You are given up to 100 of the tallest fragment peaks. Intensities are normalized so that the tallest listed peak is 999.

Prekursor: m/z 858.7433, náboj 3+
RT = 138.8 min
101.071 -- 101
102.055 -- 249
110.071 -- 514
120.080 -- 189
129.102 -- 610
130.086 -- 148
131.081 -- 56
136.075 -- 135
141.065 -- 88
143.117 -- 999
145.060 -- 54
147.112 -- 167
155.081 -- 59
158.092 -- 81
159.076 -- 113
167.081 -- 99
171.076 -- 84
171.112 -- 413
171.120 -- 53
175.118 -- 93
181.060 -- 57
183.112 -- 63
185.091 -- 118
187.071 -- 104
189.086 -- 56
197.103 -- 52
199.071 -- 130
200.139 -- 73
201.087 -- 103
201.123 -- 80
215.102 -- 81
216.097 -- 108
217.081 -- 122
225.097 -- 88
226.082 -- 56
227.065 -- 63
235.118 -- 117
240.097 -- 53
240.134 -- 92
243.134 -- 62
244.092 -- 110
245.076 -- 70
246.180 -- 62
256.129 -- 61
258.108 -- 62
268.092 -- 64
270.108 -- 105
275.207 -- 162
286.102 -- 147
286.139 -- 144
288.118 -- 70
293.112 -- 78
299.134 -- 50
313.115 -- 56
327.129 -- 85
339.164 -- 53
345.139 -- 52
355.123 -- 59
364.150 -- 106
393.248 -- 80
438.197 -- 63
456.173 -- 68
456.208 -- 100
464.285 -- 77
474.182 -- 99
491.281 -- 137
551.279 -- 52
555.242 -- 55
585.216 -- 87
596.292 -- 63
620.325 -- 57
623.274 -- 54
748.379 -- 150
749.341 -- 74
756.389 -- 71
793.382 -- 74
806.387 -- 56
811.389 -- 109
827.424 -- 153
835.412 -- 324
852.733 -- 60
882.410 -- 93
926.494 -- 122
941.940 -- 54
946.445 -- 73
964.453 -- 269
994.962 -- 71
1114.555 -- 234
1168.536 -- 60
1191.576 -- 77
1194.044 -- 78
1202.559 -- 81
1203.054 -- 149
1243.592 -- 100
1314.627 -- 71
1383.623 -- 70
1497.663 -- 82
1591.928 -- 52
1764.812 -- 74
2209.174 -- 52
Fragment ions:
143.117 a2
129.102 y1-H2O
110.071 imm. H
171.112 b2
835.412 y8
964.453 y9
102.055 imm. E
147.112 y1
275.207 y2
748.379 y7
1203.054 y23 2+ isotope
130.086 y1-NH3
286.139 b3
491.281 y4
199.071 internal-SE-H2O
217.081 internal-SE
185.091 internal-PS
235.118 internal-HP
159.076 internal-SA
244.092 internal-EN
811.389 b8
216.097 internal-SGA
270.108 internal-AES-H2O
201.087 internal-AE
456.208 b5-H2O
1243.592 y24-NH3 2+
167.081 internal-PS-H2O
882.410 y17 2+
225.097 internal-SH
141.065 internal-SA-H2O
171.076 internal-ST-H2O
1497.663 b15
215.102 internal-VD
1202.559 y23 2+
201.123 internal-LS
1194.044 y23-NH3 2+
1191.576 y11
749.341 b15 2+
793.382 b8-H2O
946.445 y9-H2O
1383.623 b14
288.118 internal-AES
183.112 internal-LS-H2O
596.292 y11 2+
258.108 internal-GAE
243.134 internal-IE
256.129 internal-PSA
852.733 precursor-H2O 3+
620.325 y5
226.082 internal-EN-H2O
189.086 internal-ST
131.081 internal-SA-CO
145.060 internal-SG
941.940 y18-H2O 2+
240.097 internal-GAE-H2O
345.139 internal-ESGA
197.103 internal-SH-CO
First choice: AVDSTLSHPSATSENIESGAESEKK - secure
Modifications: none; Error: -0.5 ppm; Matched intensity: 69%; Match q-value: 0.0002; Protein: Protein dpy-30 homolog (bma-dpy-30, A0A0J9XYF2); Protein positions: 46-70; Organism: Brugia malayi; Neutral mass: 2573.208 Da

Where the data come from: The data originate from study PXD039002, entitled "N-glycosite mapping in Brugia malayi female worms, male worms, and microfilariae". Sample from Brugia malayi. Sample details: material: whole worms; time: adult male; treatment: PNGase F deglycosylation in 18O water; extract: total tryptic peptides (no enrichment). Peptides were produced with trypsin as the protease. MS used: Q Exactive.